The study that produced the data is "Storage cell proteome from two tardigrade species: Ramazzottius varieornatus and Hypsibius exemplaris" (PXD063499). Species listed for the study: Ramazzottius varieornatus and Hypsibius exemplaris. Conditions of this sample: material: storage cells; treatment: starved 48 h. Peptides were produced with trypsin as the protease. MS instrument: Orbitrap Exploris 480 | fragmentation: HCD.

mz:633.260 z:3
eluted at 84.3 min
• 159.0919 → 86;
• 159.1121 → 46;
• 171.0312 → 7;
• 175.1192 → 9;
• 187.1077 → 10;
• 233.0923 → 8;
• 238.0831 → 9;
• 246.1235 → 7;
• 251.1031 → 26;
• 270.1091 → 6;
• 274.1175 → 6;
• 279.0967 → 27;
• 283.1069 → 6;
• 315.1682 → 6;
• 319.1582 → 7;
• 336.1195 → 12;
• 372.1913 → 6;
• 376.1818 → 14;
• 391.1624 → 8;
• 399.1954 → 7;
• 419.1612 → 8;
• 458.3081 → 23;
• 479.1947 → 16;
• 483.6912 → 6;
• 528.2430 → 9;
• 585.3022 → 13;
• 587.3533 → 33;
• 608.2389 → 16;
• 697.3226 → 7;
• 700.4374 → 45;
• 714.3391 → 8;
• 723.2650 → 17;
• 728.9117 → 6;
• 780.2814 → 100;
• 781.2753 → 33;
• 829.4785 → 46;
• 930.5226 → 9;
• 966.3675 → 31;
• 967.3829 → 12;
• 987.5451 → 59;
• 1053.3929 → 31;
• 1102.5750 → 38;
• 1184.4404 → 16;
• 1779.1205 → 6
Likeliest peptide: SVQGNVEMSWGDECGGDK (firm)
Mods: none | Calculated mass: 1896.7618 Da | Explained intensity: 50% | Bond coverage: 13 of 17 | Source protein: Vitellogenin (RvY_01073-1, A0A1D1UL42) | Residues: 1363-1380 | Order not shown by the fragments: S1-V2, N5-V6, G16-K18
Ion assignments:
y3 319.1582
y4 376.1818
y5 479.1947
y6 608.2389
y7 723.2650
y8 780.2814
y9 966.3675
y9++ 483.6912
y10 1053.3929
y11 1184.4404
b2 187.1077
b3 315.1682
b4 372.1913
b6 585.3022
b7 714.3391
b7-NH3 697.3226
a2 159.1121
int SW-CO 246.1235
int SW 274.1175
immonium W 159.0919